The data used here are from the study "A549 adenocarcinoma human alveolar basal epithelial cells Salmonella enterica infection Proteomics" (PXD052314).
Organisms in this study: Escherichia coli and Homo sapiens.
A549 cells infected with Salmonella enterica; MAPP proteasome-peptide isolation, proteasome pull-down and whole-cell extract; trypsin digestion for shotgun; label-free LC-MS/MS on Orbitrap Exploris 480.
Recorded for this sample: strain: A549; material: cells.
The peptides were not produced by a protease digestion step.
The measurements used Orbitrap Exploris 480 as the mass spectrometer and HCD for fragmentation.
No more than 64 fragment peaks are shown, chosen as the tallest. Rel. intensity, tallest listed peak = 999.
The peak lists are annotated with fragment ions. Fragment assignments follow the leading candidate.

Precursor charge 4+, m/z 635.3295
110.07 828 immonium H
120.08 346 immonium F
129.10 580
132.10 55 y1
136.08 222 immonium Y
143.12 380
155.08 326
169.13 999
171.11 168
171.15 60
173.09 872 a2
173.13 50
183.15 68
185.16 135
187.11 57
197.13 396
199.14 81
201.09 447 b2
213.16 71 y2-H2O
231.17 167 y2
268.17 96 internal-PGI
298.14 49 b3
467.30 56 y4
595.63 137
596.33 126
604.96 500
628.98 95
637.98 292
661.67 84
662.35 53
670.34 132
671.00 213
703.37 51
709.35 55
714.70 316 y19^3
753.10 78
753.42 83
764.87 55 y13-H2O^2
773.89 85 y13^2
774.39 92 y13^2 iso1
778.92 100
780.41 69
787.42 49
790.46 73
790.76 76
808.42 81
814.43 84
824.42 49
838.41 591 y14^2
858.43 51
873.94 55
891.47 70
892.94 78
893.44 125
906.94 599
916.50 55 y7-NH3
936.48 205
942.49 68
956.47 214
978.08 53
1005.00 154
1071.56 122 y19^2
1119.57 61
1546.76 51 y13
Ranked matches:
1. AEPVPGIKAEPDESNARYFHVVI [90%]
PTMs: none
Monoisotopic mass: 2537.2914 Da
Backbone bonds with an ion: 8 of 22
Observed mass: 2537.289 Da
Stretches of unproven order: A1-E2, P5-A9, P11-F19, H20-V21